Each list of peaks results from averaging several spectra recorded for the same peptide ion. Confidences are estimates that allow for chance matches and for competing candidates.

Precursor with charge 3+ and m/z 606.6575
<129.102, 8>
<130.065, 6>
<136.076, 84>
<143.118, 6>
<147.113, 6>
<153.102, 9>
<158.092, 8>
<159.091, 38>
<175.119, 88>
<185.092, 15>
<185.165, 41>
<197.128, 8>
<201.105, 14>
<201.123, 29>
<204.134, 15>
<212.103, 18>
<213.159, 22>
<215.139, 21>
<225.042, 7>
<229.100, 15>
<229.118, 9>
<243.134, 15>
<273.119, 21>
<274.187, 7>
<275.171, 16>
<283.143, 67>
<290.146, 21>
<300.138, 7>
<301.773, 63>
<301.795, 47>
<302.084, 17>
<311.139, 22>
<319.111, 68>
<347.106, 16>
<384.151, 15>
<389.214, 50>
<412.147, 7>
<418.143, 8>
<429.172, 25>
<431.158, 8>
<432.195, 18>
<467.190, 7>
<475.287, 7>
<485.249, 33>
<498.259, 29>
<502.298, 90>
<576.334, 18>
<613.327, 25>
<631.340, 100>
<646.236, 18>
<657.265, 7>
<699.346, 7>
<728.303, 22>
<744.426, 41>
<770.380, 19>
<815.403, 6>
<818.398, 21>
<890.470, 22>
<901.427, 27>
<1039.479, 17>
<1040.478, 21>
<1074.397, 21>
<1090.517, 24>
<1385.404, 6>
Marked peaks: 147.113 = y1 | 204.134 = y2 | 275.171 = y3 | 475.287 = y5 | 576.334 = y6 | 890.470 = y8 | 213.159 = b2 | 815.403 = b8 | 129.102 = y1-H2O | 185.165 = a2 | 159.091 = immonium W
Match: VLGLGNC(+57.02)TIWQTSLAGK
Probability correct: 0.99
Modified residues: carbamidomethylation on C7
Molecular formula: C80H132N22O24S

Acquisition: Sample from Escherichia coli. MS2 fragmentation method: HCD.